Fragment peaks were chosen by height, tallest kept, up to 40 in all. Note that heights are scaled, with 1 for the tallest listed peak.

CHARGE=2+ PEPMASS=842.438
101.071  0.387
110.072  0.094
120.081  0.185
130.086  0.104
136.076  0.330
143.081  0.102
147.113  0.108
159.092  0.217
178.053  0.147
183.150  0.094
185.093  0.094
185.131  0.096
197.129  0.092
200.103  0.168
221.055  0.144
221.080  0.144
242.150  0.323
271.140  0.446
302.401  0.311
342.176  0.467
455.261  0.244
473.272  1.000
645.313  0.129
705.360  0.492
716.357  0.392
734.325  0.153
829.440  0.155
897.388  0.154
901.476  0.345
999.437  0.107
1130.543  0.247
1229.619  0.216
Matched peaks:
ion	m/z
immonium Q	101.071
y1-NH3	130.086
b2	143.081
y1	147.113
immonium W	159.092
internal AQ	200.103
internal LAG	242.150
b3	271.140
b4	342.176
b5	455.261
y5	473.272
y7	645.313
y8	716.357
y9	829.440
y11	1130.543
y12	1229.619
Peptide matches: {"AAQALVDWLAGDPTGAK": "almost certain, 99%"}
Modifications: none; Calculated mass: 1682.8628 Da; Backbone bonds with an ion: 10 of 16; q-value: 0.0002; Order not fixed by the main ion series: D7-W8, G11-D12, P13-A16

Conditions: The protein sample was treated with trypsin for digestion. Acquisition instrument: Orbitrap Fusion. Note that fragments of known charge are reported as if singly charged.